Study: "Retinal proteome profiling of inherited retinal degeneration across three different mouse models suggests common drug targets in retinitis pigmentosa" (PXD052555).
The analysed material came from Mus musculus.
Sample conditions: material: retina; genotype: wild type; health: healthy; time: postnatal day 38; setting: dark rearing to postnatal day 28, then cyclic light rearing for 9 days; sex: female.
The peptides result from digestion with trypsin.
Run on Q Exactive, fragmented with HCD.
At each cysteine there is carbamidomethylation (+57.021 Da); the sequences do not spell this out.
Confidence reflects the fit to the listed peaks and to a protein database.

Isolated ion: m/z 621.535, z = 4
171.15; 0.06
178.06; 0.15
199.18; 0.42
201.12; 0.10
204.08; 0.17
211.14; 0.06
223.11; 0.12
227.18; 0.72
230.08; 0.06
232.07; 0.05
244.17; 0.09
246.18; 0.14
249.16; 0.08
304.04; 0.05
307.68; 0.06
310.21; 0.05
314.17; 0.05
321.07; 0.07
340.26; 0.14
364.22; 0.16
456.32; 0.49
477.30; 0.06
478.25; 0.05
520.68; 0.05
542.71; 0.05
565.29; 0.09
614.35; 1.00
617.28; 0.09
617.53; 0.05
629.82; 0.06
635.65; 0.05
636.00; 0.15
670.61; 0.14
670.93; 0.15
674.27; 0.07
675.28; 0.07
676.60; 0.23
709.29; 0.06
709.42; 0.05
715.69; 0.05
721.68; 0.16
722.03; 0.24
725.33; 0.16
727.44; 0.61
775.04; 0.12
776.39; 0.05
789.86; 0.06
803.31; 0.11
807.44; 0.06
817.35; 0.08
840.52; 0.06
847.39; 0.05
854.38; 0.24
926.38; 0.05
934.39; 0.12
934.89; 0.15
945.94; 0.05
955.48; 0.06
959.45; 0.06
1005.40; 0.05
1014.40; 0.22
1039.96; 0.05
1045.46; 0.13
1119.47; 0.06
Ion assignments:
456.32  y4
676.60  b16^3
1014.40  b16^2
721.68  y18^3
246.18  y2
775.04  y19^3
617.28  parent-NH3^4
565.29  y10^2
321.07  b2
629.82  y11^2
1119.47  b18^2
617.53  parent-NH3^4+i
1005.40  b16-H2O^2
310.21  int(PLV)
Possible identities:
#1 CCEEVRDYIEERSGEDPLVK (confidence 90%)
Mods: only the fixed ones | Calculated monoisotopic mass: 2482.1104 Da | Bonds covered: 6 of 19 | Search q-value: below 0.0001 | Source protein: Guanine nucleotide-binding protein G(T) subunit gamma-T1 (Gngt1, Q61012) | Residues: 36-55 | Neutral mass: 2482.111 Da | Order not fixed by the main ion series: E3-I9, E11-D16, P17-L18, V19-K20